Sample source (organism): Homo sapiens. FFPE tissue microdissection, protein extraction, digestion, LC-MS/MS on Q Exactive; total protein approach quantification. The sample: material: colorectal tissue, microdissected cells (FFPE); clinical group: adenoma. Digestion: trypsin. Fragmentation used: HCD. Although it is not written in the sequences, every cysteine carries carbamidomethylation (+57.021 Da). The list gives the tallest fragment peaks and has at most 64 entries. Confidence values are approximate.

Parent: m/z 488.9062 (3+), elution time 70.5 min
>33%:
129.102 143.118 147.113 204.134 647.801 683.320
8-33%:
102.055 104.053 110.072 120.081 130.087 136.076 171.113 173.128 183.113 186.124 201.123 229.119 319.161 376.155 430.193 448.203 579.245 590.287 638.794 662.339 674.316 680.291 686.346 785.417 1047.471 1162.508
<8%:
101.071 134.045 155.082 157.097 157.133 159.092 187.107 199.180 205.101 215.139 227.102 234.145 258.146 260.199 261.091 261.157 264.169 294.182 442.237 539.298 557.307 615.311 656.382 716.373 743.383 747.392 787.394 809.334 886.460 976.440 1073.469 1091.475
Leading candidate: VADRLTETMEDGK (0.99)
Mods: none | Molecular formula: C59H101N17O24S | Error: +2.8 ppm | Intensity explained: 68% | Protein: DNA-directed RNA polymerase III subunit RPC3 (POLR3C, Q9BUI4) | Protein positions: 125-137 | Protein's organism: Homo sapiens | Residues whose order the peaks leave open: L5-T6
Fragment assignments: 147.11 is y1; 204.13 is y2; 319.16 is y3; 448.20 is y4; 579.25 is y5; 680.29 is y6; 809.33 is y7; 590.29 is y10(2+); 647.80 is y11(2+); 683.32 is y12(2+); 171.11 is b2; 442.24 is b4; 785.42 is b7; 886.46 is b8; 129.10 is y1-H2O; 130.09 is y1-NH3; 186.12 is y2-H2O; 187.11 is y2-NH3; 430.19 is y4-H2O; 638.79 is y11-H2O(2+); 674.32 is y12-H2O(2+); 143.12 is a2; 258.15 is a3; 215.14 is internal-LT; 261.09 is internal-ME; 102.06 is immonium E; 104.05 is immonium M